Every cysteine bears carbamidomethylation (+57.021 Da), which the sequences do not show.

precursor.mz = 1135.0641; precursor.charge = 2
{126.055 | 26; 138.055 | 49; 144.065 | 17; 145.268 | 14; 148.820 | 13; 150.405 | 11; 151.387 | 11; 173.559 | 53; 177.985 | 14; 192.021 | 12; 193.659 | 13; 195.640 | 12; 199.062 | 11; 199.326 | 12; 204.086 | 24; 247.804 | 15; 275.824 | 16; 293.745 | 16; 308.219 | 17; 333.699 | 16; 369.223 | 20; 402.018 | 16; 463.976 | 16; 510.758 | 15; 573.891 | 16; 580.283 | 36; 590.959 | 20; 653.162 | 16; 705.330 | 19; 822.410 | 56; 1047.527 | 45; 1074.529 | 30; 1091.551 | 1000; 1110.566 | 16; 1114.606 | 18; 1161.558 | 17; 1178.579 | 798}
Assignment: none found
Precursor neutral mass: 2268.114 Da

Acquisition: The sample was digested using trypsin. MS instrument: Orbitrap Fusion.